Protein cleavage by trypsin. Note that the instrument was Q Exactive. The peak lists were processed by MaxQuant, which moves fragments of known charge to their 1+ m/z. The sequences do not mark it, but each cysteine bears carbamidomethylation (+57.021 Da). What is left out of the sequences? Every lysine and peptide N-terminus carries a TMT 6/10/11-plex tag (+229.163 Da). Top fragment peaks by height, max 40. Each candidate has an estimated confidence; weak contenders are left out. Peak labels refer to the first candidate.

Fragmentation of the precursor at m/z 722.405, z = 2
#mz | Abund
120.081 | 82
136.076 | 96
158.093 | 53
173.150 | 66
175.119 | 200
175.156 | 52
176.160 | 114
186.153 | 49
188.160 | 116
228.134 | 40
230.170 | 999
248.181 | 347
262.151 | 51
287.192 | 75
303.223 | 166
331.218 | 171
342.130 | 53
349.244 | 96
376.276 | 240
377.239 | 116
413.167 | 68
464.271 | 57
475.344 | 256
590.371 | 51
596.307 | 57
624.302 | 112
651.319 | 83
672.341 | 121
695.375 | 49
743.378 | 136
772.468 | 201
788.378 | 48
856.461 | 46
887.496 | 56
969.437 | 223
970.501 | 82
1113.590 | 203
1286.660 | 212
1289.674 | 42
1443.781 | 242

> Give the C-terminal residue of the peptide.
It is arginine (R).

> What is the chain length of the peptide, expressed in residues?
11 amino acid residues.

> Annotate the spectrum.
175.119 → y1
262.151 → y2
772.468 → y7
887.496 → y8
1113.590 → y10
331.218 → b1
672.341 → b4
743.378 → b5
856.461 → b6
970.501 → b7
158.093 → y1-NH3
303.223 → a1
342.130 → PED internal
413.167 → PEDA internal
230.170 → intact tag

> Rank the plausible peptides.
TPEDAINLVSR
Confidence: 99%

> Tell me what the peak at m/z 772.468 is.
The m/z 772.468 peak is y7, meaning the last 7 residues (AINLVSR), charge 1+.